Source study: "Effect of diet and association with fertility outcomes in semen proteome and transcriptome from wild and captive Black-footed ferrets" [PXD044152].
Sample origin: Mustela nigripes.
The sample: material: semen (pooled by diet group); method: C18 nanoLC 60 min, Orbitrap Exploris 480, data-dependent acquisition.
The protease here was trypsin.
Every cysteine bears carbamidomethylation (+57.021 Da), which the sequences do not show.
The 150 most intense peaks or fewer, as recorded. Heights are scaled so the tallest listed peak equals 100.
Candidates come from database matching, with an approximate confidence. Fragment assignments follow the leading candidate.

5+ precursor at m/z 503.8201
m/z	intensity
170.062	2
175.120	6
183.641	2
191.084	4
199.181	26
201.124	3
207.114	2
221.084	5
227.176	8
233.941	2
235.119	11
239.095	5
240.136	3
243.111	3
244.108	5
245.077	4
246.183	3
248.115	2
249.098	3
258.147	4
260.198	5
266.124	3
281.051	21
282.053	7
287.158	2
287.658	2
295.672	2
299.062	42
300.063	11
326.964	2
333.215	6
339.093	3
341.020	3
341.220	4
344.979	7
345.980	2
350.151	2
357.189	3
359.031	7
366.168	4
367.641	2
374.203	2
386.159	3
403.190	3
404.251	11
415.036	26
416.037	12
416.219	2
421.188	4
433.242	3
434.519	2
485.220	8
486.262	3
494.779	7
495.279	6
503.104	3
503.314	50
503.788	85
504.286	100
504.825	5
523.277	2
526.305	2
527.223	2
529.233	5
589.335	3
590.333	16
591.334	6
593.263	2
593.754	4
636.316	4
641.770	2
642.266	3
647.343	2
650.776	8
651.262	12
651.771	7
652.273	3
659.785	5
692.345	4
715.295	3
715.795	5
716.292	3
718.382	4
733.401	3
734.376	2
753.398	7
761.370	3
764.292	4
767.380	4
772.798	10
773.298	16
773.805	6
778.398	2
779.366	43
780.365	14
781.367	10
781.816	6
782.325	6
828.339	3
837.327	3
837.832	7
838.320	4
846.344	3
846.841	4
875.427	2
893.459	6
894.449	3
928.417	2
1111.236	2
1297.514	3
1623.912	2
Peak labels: int. ASV-H2O at 240.136, y2 at 246.183, b2-H2O at 248.115, b2-NH3 at 249.098, int. ASV at 258.147, b2 at 266.124, y5-NH3 2+ at 287.158, y5 2+ at 295.672, y3 at 333.215, b3-NH3 at 386.159, b3 at 403.190, y4 at 404.251, int. AYW at 421.188, b8-NH3 2+ at 529.233, y5 at 590.333, y5 iso1 at 591.334, b9-H2O 2+ at 593.263, b9-NH3 2+ at 593.754, b10-H2O 2+ at 650.776, b10-NH3 2+ at 651.262, b10 2+ at 659.785, b11-H2O 2+ at 715.295, b11-NH3 2+ at 715.795, b11-NH3 2+ iso1 at 716.292, y6 at 753.398, b12-H2O 2+ at 772.798, b12-NH3 2+ at 773.298, b12-NH3 2+ iso1 at 773.805, b12 2+ at 781.816, b12 2+ iso1 at 782.325, b13-H2O 2+ at 837.327, b13-NH3 2+ at 837.832, b13 2+ at 846.344, b13 2+ iso1 at 846.841, b7-NH3 at 928.417
Candidate: QHHQREEEEDEDEAYWASVK [0.99]
Modifications: none
Molecular formula: C106H151N31O41
Monoisotopic mass: 2514.0684 Da
Precursor mass error: -1.7 ppm
Backbone bonds with an ion: 10 of 19
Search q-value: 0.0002
Order not shown by the fragments: Q1-H2, Q4-D10, E11-D12, V19-K20